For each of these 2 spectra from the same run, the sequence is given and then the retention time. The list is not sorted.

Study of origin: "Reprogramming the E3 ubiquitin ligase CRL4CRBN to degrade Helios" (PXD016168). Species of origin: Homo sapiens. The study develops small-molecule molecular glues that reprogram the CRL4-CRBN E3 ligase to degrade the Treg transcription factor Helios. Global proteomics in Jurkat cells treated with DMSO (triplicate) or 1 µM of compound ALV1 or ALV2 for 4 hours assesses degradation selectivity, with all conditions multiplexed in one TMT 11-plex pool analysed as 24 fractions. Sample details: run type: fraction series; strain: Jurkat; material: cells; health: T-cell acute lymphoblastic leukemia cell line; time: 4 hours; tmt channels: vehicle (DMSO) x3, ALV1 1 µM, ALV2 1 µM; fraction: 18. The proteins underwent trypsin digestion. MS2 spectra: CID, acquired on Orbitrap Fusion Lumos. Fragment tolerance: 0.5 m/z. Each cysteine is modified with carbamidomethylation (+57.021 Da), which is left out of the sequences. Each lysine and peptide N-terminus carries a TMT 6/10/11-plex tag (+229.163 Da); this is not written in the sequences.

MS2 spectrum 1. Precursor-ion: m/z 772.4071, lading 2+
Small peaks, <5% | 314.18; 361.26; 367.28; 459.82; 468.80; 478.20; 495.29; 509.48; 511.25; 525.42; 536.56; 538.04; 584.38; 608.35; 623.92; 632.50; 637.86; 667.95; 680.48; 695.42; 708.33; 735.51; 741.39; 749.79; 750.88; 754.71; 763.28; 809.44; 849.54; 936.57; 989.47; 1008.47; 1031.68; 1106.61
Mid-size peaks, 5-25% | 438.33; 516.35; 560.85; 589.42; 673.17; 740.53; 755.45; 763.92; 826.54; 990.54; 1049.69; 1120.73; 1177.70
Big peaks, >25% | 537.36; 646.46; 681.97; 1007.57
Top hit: HAVPTNSLAGNAY, probability 0.99
Peak annotations: b12++ (681.97) | b3+ (537.36) | y10+ (1007.57) | b11++ (646.46) | b8+ (1049.69) | b9+ (1120.73) | b2+ (438.33) | y10-NH3+ (990.54) | y5+ (495.29) | b6+ (849.54) | b7+ (936.57) | b8-H2O+ (1031.68) | y10+ 13C (1008.47) | y8+ (809.44) | b5+ (735.51)
RT (min): 49.5

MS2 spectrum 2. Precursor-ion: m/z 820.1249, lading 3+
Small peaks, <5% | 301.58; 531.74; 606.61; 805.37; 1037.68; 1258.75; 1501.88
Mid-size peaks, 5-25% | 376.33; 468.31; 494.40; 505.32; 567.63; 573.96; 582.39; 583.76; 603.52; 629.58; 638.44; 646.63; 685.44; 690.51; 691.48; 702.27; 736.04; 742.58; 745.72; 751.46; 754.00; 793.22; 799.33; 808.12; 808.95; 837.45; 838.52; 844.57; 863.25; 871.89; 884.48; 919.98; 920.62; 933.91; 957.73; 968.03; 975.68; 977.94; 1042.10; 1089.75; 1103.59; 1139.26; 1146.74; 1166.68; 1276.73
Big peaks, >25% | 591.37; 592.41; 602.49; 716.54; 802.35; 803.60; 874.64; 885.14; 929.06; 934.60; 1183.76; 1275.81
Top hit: ALYLIATNGT[+27.9949]PELQNPEK, probability 0.90
Peak annotations: y3+ (602.49) | b15++ (929.06) | y8++ (592.41) | b10+ (1275.81) | y4+ (716.54) | b5+ (803.60) | y8+ (1183.76) | y14++ (885.14) | b6+ (874.64) | b4+ (690.51) | b9++ (573.96) | b13++ (808.12) | y5+ (844.57) | b10++ (638.44) | b7+ (975.68) | b16++ (977.94) | y11++ or b12-H2O++ (742.58) | y3+ 13C (603.52) | b10-H2O++ (629.58) | y1+ (376.33) | b14-H2O++ (863.25) | y12++ (793.22) | b10+ 13C (1276.73) | b15-H2O++ (919.98) | b9+ (1146.74) | b8+ (1089.75) | y10++ (685.44) | b12++ (751.46) | y2+ (505.32) | y8-NH3+ (1166.68) | b4+ 13C (691.48) | b17++ (1042.10) | b12+ (1501.88) | b10-NH3+ (1258.75)
RT (min): 186.5